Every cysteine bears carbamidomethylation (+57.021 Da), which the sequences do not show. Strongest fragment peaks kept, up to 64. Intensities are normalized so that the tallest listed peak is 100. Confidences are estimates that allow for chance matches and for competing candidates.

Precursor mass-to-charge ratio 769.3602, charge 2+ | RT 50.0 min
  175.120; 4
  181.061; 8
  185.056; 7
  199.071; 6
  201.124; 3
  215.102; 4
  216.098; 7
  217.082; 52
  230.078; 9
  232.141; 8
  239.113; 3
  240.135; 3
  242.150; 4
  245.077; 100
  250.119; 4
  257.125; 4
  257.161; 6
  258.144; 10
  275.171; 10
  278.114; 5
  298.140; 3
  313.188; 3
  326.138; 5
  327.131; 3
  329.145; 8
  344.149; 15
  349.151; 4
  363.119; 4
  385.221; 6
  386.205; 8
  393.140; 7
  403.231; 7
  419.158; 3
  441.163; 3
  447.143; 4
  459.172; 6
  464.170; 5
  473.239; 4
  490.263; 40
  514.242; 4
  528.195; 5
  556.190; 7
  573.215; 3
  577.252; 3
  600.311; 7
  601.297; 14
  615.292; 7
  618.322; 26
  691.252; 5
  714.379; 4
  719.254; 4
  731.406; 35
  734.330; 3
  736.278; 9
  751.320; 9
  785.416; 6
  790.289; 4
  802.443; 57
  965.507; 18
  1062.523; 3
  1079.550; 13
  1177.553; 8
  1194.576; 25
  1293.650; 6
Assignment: DEVDNYALQSQQK (0.99)
Modified residues: none; Elemental formula: C64H100N18O26; Calculated monoisotopic mass: 1536.7056 Da; Mass error: +0.2 ppm; Intensity explained: 86%; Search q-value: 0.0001; Protein match: Putative acetyl transferase (Bmat1, C6L8Q2); Protein positions: 179-191
Interpreted peaks:
  175.120; 4 [n/a]
  181.061; 8 [n/a]
  185.056; 7 [n/a]
  199.071; 6 [n/a]
  201.124; 3 [n/a]
  215.102; 4 [int. VD]
  216.098; 7 [int. QS]
  217.082; 52 [a2+]
  230.078; 9 [int. DN]
  232.141; 8 [n/a]
  239.113; 3 [n/a]
  240.135; 3 [n/a]
  242.150; 4 [int. LQ]
  245.077; 100 [b2+]
  250.119; 4 [int. NY-CO]
  257.125; 4 [int. QQ]
  257.161; 6 [y2-H2O+]
  258.144; 10 [y2-NH3+]
  275.171; 10 [y2+]
  278.114; 5 [int. NY]
  298.140; 3 [n/a]
  313.188; 3 [int. ALQ]
  326.138; 5 [b3-H2O+]
  327.131; 3 [n/a]
  329.145; 8 [int. VDN]
  344.149; 15 [b3+]
  349.151; 4 [int. NYA]
  363.119; 4 [n/a]
  385.221; 6 [y3-H2O+]
  386.205; 8 [y3-NH3+]
  393.140; 7 [int. DNY]
  403.231; 7 [y3+]
  419.158; 3 [n/a]
  441.163; 3 [b4-H2O+]
  447.143; 4 [n/a]
  459.172; 6 [b4+]
  464.170; 5 [n/a]
  473.239; 4 [y4-NH3+]
  490.263; 40 [y4+]
  514.242; 4 [n/a]
  528.195; 5 [n/a]
  556.190; 7 [b5-NH3+]
  573.215; 3 [b5+]
  577.252; 3 [n/a]
  600.311; 7 [y5-H2O+]
  601.297; 14 [y5-NH3+]
  615.292; 7 [n/a]
  618.322; 26 [y5+]
  691.252; 5 [n/a]
  714.379; 4 [y6-NH3+]
  719.254; 4 [b6-NH3+]
  731.406; 35 [y6+]
  734.330; 3 [n/a]
  736.278; 9 [b6+]
  751.320; 9 [n/a]
  785.416; 6 [y7-NH3+]
  790.289; 4 [b7-NH3+]
  802.443; 57 [y7+]
  965.507; 18 [y8+]
  1062.523; 3 [y9-NH3+]
  1079.550; 13 [y9+]
  1177.553; 8 [y10-NH3+]
  1194.576; 25 [y10+]
  1293.650; 6 [y11+]

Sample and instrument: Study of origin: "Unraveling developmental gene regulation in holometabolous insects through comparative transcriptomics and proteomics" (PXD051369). The sample originates from Bombyx mori. Sample details: material: whole animal; time: egg, freshly laid (white); stage: egg. Enzymatic digestion was performed using trypsin. The mass spectrometer used was Orbitrap Exploris 480, with HCD as the fragmentation method.